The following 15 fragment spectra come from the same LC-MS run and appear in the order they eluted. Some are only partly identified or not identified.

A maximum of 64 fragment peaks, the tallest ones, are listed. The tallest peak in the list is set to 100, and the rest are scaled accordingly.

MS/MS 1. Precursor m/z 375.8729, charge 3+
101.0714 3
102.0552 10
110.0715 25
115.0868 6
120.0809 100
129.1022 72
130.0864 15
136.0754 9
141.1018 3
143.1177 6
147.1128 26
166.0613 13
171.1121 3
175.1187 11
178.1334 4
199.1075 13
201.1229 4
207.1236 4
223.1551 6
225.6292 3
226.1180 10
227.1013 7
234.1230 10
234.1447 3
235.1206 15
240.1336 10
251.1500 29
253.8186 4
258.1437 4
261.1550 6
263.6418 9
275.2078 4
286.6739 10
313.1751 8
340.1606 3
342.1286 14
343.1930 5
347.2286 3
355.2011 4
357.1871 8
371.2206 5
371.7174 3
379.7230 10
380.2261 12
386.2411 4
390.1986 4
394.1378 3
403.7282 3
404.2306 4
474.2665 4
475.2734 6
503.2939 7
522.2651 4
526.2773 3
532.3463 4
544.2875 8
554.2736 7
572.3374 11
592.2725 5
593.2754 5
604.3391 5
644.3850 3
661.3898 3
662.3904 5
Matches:
  [Formyl]-YKPHPQISK | 0.80
Observed mass: 1124.597 Da
Peak identities:
mz,ion
101.0714,imm. Q
110.0715,imm. H
129.1022,y1-H2O
130.0864,y1-NH3
136.0754,imm. Y
147.1128,y1
234.1447,y2
286.6739,y5²⁺
347.2286,y3
355.2011,y6²⁺
390.1986,b6²⁺
403.7282,y7²⁺
526.2773,a4
554.2736,b4
572.3374,y5

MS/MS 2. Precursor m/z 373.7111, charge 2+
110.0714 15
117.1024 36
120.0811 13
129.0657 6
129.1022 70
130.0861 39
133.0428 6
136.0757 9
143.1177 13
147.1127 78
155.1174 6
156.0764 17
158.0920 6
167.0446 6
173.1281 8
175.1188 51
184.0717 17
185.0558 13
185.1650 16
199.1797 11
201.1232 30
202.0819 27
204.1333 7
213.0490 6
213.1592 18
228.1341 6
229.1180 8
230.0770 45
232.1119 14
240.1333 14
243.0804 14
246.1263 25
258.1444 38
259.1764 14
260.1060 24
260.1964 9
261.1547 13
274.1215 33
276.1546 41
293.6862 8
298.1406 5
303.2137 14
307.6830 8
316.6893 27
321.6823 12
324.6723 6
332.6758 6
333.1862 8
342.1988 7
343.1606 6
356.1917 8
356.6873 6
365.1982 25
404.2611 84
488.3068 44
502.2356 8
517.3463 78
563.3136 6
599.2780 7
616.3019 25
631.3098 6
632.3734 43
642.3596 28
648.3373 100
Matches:
  GGDITRK | 0.98
Protein: Translation factor Guf1, mitochondrial (Guf1, Q8C3X4) | Species: Mus musculus | Observed mass: 745.408 Da | Stretches of unproven order: none
Peak identities:
mz,ion
129.1022,y1-H2O
130.0861,y1-NH3
147.1127,y1
202.0819,a3
230.0770,b3
259.1764,y4²⁺
303.2137,y2
307.6830,y5-H2O²⁺
316.6893,y5²⁺
343.1606,b4
365.1982,prec-NH3²⁺
404.2611,y3
517.3463,y4
632.3734,y5

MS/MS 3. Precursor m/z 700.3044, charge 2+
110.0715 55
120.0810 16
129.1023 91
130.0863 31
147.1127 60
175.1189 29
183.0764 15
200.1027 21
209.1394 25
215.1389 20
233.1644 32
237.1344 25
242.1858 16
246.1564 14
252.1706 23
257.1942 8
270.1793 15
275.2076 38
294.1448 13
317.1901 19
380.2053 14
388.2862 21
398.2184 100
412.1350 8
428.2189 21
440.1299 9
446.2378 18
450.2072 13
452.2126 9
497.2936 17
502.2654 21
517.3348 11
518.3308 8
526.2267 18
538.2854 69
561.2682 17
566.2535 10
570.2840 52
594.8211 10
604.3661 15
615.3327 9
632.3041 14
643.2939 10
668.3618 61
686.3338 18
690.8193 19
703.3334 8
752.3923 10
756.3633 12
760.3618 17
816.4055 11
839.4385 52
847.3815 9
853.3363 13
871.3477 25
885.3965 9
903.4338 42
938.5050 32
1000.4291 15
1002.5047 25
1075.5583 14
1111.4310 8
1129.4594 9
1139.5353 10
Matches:
  AQSELSGAADEAAR with an aluminium ion in place of three protons (+23.958 Da) (unlocalised) | 0.40
Observed mass: 1398.594 Da
Peak identities:
mz,ion
175.1189,y1
183.0764,b2-NH3
200.1027,b2
246.1564,y2
317.1901,y3
428.2189,y4-H2O
440.1299,b4
446.2378,y4
561.2682,y5
632.3041,y6
703.3334,y7
760.3618,y8
847.3815,y9

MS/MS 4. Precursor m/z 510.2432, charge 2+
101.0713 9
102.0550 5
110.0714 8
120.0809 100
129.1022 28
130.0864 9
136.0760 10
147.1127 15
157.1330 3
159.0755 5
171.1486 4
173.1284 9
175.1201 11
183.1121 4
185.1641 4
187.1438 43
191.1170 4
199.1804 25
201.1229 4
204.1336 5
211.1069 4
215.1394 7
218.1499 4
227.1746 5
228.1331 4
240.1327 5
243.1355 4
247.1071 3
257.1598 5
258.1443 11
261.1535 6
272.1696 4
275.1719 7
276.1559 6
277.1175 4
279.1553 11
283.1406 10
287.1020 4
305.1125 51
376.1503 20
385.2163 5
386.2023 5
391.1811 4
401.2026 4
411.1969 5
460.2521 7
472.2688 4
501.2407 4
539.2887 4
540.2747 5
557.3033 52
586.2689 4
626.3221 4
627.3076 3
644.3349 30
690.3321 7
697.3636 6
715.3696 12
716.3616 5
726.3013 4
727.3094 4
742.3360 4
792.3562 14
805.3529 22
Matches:
  [Formyl]-EFASPGQQK | 0.90
Protein: Voltage-gated monoatomic cation channel TMEM109 (Tmem109, Q3UBX0) | Species: Mus musculus | Observed mass: 1018.472 Da | Stretches of unproven order: E1-F2, G6-Q7
Peak identities:
mz,ion
101.0713,imm. Q
102.0550,imm. E
120.0809,imm. F
129.1022,y1-H2O
130.0864,y1-NH3
147.1127,y1
159.0755,int. AS
257.1598,y2-H2O
258.1443,y2-NH3
275.1719,y2
277.1175,a2
279.1553,y5²⁺
283.1406,int. PGQ
287.1020,b2-H2O
305.1125,b2
376.1503,b3
385.2163,y3-H2O
386.2023,y3-NH3
411.1969,int. PGQQ
460.2521,y4
501.2407,prec-H2O²⁺
540.2747,y5-NH3
557.3033,y5
626.3221,y6-H2O
627.3076,y6-NH3
644.3349,y6
697.3636,y7-H2O
715.3696,y7
727.3094,b7-H2O

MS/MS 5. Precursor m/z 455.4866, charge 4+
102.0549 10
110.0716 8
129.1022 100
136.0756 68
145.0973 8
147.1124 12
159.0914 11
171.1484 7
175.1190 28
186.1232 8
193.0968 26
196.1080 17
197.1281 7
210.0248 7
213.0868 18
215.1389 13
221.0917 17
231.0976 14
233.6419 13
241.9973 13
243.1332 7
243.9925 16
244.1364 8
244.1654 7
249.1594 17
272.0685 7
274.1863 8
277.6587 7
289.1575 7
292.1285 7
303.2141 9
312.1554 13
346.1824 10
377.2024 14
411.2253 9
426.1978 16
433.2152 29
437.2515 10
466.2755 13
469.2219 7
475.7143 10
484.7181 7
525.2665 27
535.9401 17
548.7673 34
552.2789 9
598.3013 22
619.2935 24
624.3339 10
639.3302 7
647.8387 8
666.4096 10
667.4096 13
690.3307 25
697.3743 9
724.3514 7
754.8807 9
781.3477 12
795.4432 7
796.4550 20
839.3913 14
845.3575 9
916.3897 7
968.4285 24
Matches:
  [Formyl]-GKPDVVVKEDEEYKR | 0.70
Observed mass: 1817.917 Da
Peak identities:
mz,ion
102.0549,imm. E
136.0756,imm. Y
175.1190,y1
186.1232,a2
196.1080,b2-H2O
233.6419,y3²⁺
289.1575,y4-H2O²⁺
303.2141,y2
312.1554,int. PDV
411.2253,int. PDVV
426.1978,b4
466.2755,y3
475.7143,y7-H2O²⁺
484.7181,y7²⁺
525.2665,b5
535.9401,y13³⁺
548.7673,y8²⁺
598.3013,y9²⁺
624.3339,b6
639.3302,y10-NH3²⁺
647.8387,y10²⁺
697.3743,y11²⁺
754.8807,y12²⁺
839.3913,y6
968.4285,y7

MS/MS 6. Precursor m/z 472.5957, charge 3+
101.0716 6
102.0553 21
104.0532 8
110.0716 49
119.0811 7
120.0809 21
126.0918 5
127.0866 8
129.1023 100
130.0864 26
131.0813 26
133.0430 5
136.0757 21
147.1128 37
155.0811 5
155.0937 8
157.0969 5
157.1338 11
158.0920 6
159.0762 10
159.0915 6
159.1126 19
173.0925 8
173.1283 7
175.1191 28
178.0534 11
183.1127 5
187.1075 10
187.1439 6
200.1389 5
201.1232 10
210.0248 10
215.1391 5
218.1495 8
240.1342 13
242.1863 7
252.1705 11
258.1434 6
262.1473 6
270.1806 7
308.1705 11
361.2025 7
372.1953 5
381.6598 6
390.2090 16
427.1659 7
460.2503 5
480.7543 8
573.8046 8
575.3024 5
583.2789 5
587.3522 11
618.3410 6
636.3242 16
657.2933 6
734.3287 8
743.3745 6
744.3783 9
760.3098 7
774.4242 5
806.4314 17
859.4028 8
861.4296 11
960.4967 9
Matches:
  [Formyl]-KLSVVDQEKVDK | 0.65
  K[Formyl]LSVVDQEKVDK | 0.20
Protein: Beta-enolase (Eno3, P21550) | Species: Mus musculus | Observed mass: 1414.765 Da
Peak identities (first sequence):
mz,ion
101.0716,imm. Q
102.0553,imm. E
129.1023,a1
130.0864,y1-NH3
147.1128,y1
157.0969,b1
242.1863,a2
252.1705,b2-H2O
270.1806,b2
361.2025,y3
480.7543,y8²⁺
573.8046,y10²⁺
618.3410,y5
861.4296,y7
960.4967,y8

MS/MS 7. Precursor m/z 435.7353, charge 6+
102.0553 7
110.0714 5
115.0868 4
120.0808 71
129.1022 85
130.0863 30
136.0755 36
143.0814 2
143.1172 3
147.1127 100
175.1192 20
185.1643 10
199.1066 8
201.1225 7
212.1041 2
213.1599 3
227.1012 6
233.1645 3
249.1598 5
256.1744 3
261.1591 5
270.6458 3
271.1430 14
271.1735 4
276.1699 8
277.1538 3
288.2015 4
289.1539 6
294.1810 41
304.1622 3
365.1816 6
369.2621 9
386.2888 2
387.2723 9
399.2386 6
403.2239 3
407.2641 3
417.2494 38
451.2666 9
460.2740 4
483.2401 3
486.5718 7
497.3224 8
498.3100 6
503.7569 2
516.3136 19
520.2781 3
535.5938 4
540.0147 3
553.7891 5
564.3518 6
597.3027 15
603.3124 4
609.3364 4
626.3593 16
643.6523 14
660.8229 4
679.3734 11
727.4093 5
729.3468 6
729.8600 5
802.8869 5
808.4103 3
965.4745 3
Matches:
  IVIKPEPNLFHDGREHSVHVER via the M+1 peak | 0.90
Protein: Laminin subunit alpha-2 (Lama2, Q60675) | Species: Mus musculus | Observed mass: 2608.368 Da (M+1 peak) | Stretches of unproven order: I1-V2, I3-E6, P7-L9, G13-V18
Peak identities:
mz,ion
102.0553,imm. E
110.0714,imm. H
120.0808,imm. F
175.1192,y1
185.1643,a2
213.1599,b2
270.6458,y4²⁺
304.1622,y2
403.2239,y3
486.5718,y12³⁺
535.5938,y13³⁺
603.3124,y10²⁺
643.6523,y16³⁺
660.8229,y11²⁺
729.3468,y12²⁺
802.8869,y13²⁺

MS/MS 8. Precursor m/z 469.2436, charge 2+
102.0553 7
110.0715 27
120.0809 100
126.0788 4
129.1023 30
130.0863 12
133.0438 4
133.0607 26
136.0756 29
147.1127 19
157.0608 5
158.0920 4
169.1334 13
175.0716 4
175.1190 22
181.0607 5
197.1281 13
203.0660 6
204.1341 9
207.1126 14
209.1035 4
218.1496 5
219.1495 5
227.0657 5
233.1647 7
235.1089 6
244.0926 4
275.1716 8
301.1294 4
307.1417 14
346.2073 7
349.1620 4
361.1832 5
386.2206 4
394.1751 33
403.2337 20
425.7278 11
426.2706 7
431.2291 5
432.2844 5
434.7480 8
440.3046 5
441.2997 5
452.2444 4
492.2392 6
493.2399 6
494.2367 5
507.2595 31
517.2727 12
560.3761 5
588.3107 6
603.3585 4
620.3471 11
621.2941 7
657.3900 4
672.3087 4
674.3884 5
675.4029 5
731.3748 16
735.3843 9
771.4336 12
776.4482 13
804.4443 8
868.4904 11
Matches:
  SFT[Dehydrated]LISC[Carbamidomethyl]K | 0.85
Protein: Carnitine O-palmitoyltransferase 1, muscle isoform (Cpt1b, Q924X2) | Species: Mus musculus | Observed mass: 936.473 Da | Stretches of unproven order: none
Peak identities:
mz,ion
120.0809,imm. F
129.1023,y1-H2O
130.0863,y1-NH3
133.0438,imm. C(cam)
147.1127,y1
207.1126,a2
235.1089,b2
307.1417,y2
394.1751,y3
403.2337,a4
425.7278,y7²⁺
431.2291,b4
507.2595,y4
620.3471,y5

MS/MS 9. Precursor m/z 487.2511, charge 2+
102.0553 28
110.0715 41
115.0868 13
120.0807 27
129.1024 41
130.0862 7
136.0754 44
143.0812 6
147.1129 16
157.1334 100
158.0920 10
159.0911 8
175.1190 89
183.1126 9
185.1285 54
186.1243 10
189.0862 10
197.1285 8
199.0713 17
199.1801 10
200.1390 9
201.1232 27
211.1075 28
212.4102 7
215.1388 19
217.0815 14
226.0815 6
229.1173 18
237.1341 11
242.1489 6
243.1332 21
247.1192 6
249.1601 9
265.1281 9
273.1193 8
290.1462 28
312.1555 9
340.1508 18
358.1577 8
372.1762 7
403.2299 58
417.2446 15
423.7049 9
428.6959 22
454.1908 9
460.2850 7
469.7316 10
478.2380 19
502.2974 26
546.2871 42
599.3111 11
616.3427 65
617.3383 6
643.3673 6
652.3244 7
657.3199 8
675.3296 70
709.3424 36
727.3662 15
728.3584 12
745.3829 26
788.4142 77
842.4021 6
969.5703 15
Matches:
  [Formyl]-LSENVIDR | 0.55
  LS[Formyl]ENVIDR | 0.35
Protein: MICOS complex subunit Mic19 (Chchd3, Q9CRB9) | Species: Mus musculus | Observed mass: 972.488 Da
Peak identities (first sequence):
mz,ion
102.0553,imm. E
158.0920,y1-NH3
175.1190,y1
201.1232,a2
211.1075,b2-H2O
229.1173,b2
273.1193,y2-NH3
290.1462,y2
340.1508,b3-H2O
358.1577,b3
403.2299,y3
454.1908,b4-H2O
502.2974,y4
599.3111,y5-NH3
616.3427,y5
727.3662,y6-H2O
728.3584,y6-NH3
745.3829,y6

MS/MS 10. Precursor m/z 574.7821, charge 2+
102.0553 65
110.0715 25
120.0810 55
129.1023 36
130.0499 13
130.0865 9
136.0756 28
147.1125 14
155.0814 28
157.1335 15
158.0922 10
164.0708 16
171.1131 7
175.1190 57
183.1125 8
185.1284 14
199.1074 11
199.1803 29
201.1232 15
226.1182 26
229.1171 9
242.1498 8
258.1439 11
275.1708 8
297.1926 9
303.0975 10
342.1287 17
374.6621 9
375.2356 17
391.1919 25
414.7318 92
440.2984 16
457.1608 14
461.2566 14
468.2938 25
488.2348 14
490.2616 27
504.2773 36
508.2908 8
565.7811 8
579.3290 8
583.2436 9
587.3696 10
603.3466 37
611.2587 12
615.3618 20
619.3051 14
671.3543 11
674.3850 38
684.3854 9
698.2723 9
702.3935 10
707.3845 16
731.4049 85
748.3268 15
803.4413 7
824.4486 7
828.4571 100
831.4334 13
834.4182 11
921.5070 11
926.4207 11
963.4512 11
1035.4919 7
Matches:
  [Formyl]-YEPGAVELSR | 0.85
Protein: Trimeric intracellular cation channel type A (Tmem38a, Q3TMP8) | Species: Mus musculus | Observed mass: 1147.550 Da | Stretches of unproven order: Y1-E2, L8-S9
Peak identities:
mz,ion
102.0553,imm. E
136.0756,imm. Y
158.0922,y1-NH3
164.0708,a1
175.1190,y1
226.1182,int. PGA
303.0975,b2-H2O
375.2356,y3
414.7318,y8²⁺
504.2773,y4
565.7811,prec-H2O²⁺
603.3466,y5
674.3850,y6
731.4049,y7
828.4571,y8

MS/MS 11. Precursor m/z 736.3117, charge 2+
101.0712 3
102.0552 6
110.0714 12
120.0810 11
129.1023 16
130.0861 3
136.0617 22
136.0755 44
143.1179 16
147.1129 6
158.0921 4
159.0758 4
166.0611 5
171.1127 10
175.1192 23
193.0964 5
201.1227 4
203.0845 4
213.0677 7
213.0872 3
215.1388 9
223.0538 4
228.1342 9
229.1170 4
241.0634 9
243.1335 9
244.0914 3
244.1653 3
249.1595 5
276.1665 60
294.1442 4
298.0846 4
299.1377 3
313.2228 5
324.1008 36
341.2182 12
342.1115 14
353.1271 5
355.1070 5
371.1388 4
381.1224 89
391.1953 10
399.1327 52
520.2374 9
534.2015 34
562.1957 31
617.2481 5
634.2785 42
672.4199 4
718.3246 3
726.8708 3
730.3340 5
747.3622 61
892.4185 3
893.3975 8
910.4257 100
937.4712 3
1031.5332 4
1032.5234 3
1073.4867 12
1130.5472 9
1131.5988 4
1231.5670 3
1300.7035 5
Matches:
  C[Pyro-carbamidomethyl]PTGYYLNEDTR | 0.75
Observed mass: 1470.609 Da
Peak identities:
mz,ion
102.0552,imm. E
136.0755,imm. Y
158.0921,y1-NH3
159.0758,int. TG
175.1192,y1
213.0677,a2
223.0538,b2-H2O
228.1342,int. LN
241.0634,b2
244.0914,int. NE
276.1665,y2
324.1008,b3-H2O
342.1115,b3
371.1388,a4
381.1224,b4-H2O
391.1953,y3
399.1327,b4
520.2374,y4
534.2015,a5
562.1957,b5
617.2481,y5-NH3
634.2785,y5
730.3340,y6-NH3
747.3622,y6
892.4185,y7-H2O
893.3975,y7-NH3
910.4257,y7
1073.4867,y8
1231.5670,y10

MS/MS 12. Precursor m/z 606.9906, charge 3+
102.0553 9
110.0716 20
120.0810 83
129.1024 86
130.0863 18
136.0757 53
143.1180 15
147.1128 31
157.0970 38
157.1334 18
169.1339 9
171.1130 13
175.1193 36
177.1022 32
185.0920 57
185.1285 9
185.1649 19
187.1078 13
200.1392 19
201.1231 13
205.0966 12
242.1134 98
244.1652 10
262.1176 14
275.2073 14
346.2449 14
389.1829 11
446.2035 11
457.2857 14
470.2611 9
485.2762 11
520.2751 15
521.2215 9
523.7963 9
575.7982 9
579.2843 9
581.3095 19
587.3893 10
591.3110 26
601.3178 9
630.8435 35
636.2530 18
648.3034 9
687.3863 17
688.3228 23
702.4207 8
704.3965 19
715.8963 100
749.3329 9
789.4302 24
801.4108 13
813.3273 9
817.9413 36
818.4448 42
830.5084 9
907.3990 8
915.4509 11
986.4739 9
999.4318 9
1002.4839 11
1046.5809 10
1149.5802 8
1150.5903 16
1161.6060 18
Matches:
  [Formyl]-GVGFGLVDSEKDAAVAKK | 0.85
Protein: Calsequestrin-1 (Casq1, O09165) | Species: Mus musculus | Observed mass: 1817.950 Da | Stretches of unproven order: G1-V2, S9-E10, A13-V15
Peak identities:
mz,ion
102.0553,imm. E
120.0810,imm. F
129.1024,y1-H2O
130.0863,y1-NH3
143.1180,int. GL-CO
147.1128,y1
157.0970,a2
171.1130,int. GL
177.1022,int. GF-CO
185.0920,b2
200.1392,int. AK
205.0966,int. GF
242.1134,b3
262.1176,int. GFG
275.2073,y2
346.2449,y3
389.1829,b4
446.2035,b5
523.7963,y10²⁺
581.3095,y11²⁺
587.3893,y6
601.3178,prec-NH3³⁺
630.8435,y12²⁺
687.3863,y13²⁺
702.4207,y7
715.8963,y14²⁺
789.4302,y15²⁺
817.9413,y16²⁺
818.4448,y16²⁺+i
830.5084,y8
1046.5809,y10
1161.6060,y11

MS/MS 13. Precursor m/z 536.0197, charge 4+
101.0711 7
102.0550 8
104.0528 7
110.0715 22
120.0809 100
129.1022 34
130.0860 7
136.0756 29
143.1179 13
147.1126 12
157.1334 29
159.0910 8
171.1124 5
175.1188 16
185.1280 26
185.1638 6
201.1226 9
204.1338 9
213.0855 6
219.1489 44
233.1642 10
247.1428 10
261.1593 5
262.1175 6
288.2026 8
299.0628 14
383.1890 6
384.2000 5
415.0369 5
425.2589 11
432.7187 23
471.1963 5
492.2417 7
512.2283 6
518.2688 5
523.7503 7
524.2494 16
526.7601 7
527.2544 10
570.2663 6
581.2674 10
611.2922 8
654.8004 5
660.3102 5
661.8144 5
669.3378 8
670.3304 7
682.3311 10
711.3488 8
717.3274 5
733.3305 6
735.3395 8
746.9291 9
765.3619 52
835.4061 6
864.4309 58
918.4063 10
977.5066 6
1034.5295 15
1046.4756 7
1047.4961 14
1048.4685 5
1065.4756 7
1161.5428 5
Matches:
  VFFVHEGYQGLVD[Dehydrated]GGEHIR | 0.30
  VFFVHEGYQGLVDGGE[Dehydrated]HIR | 0.10
Observed mass: 2140.050 Da
Peak identities (first sequence):
mz,ion
101.0711,imm. Q
102.0550,imm. E
110.0715,imm. H
120.0809,imm. F
136.0756,imm. Y
143.1179,int. GL-CO
171.1124,int. GL
175.1188,y1
219.1489,a2
247.1428,b2
288.2026,y2
383.1890,y7²⁺
384.2000,int. FVH
425.2589,y3
432.7187,y8²⁺
765.3619,y7
864.4309,y8
977.5066,y9
1034.5295,y10

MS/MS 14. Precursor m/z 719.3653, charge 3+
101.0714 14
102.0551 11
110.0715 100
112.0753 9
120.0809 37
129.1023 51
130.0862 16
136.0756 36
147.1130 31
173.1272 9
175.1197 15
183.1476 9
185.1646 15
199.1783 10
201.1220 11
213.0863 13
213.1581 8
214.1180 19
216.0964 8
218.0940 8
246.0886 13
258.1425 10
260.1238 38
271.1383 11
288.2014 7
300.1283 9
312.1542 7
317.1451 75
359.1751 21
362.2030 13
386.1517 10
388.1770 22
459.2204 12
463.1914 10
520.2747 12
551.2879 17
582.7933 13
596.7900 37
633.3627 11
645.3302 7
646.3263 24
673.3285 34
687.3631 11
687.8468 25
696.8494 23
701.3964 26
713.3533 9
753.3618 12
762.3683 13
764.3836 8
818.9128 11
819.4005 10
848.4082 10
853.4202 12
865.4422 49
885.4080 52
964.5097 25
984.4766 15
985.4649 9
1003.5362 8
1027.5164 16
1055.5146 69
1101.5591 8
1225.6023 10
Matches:
  [Formyl]-RDYPLPDVAHVTMLSASQK | 0.65
Observed mass: 2155.074 Da
Peak identities:
mz,ion
101.0714,imm. Q
110.0715,imm. H
129.1023,y1-H2O
130.0862,y1-NH3
136.0756,imm. Y
147.1130,y1
173.1272,int. VT-CO
201.1220,int. VT
213.0863,int. PD
216.0964,int. SQ
258.1425,y2-NH3
300.1283,b2
312.1542,int. PDV
362.2030,y3
463.1914,b3
520.2747,y5
551.2879,y10²⁺
596.7900,b10²⁺
633.3627,y6
645.3302,a5
646.3263,b11²⁺
673.3285,b5
687.8468,b12-H2O²⁺
696.8494,b12²⁺
713.3533,prec-H2O³⁺
753.3618,b6-NH3
762.3683,b13²⁺
818.9128,b14²⁺
848.4082,y8-NH3
853.4202,b15-H2O²⁺
865.4422,y8
885.4080,b7
964.5097,y9
984.4766,b8
1027.5164,a9
1055.5146,b9
1101.5591,y10

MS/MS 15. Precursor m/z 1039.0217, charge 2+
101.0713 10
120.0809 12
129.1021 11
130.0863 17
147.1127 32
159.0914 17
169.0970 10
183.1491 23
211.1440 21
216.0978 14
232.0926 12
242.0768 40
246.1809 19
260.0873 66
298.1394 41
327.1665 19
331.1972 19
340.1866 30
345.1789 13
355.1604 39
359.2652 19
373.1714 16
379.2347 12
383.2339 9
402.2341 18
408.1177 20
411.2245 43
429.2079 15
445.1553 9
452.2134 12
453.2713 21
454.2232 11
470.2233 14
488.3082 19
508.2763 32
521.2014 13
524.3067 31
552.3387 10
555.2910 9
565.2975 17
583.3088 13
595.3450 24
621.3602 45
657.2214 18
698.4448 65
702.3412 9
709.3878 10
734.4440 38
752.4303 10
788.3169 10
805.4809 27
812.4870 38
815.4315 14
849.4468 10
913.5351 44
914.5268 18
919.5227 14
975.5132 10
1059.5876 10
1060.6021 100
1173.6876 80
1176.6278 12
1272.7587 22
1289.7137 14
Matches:
  [Formyl]-DSWNSGIISVMSALSVAPSK | 0.20
  DSWNS[Formyl]GIISVMSALSVAPSK | 0.05
  DS[Formyl]WNSGIISVMSALSVAPSK | 0.05
Observed mass: 2076.029 Da
Peak identities (first sequence):
mz,ion
129.1021,y1-H2O
130.0863,y1-NH3
147.1127,y1
159.0914,imm. W
331.1972,y3
402.2341,y4
657.2214,b6-H2O
788.3169,b7
1176.6278,y12
1289.7137,y13

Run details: Sample source (organism): Mus musculus. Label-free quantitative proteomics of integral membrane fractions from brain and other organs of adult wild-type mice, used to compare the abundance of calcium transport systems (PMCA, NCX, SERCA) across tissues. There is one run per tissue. Proteolytic enzyme: trypsin.